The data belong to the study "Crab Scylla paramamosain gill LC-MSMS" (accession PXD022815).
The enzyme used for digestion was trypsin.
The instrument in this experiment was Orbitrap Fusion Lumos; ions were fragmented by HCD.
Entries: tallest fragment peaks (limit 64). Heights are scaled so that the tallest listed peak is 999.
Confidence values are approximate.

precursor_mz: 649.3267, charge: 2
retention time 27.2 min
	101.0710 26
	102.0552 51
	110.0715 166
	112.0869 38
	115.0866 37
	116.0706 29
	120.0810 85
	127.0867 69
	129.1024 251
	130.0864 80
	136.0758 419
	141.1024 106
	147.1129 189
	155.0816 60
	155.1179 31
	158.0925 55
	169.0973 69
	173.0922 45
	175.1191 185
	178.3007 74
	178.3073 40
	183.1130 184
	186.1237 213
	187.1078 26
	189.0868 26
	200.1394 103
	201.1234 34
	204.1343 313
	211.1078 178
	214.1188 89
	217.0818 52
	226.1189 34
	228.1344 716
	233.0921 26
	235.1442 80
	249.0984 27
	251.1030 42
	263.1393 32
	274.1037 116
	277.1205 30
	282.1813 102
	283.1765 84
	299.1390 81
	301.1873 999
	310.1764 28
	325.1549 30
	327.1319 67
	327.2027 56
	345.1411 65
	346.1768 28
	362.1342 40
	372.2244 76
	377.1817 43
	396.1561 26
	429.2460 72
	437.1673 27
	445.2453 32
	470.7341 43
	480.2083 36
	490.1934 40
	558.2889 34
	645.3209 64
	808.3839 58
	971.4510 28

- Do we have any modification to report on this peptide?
  None to report.

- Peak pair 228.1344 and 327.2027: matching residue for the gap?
  The difference is 99.0683, which corresponds to valine (V), residue mass 99.0684.

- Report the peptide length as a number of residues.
  Number of residues: 12.

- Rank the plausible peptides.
  1) INVYYSEGAPGK [0.99]

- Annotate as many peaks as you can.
  immonium E	102.0552
internal-PG-CO	127.0867
y1-H2O	129.1024
y1-NH3	130.0864
immonium Y	136.0758
internal-AP-CO	141.1024
y1	147.1129
internal-PG	155.0816
internal-AP	169.0973
y2-H2O	186.1237
y2-NH3	187.1078
internal-SE-CO	189.0868
a2	200.1394
y2	204.1343
b2-NH3	211.1078
internal-NV	214.1188
internal-SE	217.0818
internal-GAP	226.1189
b2	228.1344
internal-YS-H2O	233.0921
internal-VY-CO	235.1442
internal-YS	251.1030
internal-VY	263.1393
internal-SEG	274.1037
y3-H2O	283.1765
internal-YY-CO	299.1390
y3	301.1873
b3-NH3	310.1764
internal-YY	327.1319
b3	327.2027
internal-SEGA	345.1411
y4	372.2244
internal-NVY	377.1817
y5	429.2460
internal-YSEG	437.1673
y6	558.2889
y7	645.3209
y8	808.3839
y9	971.4510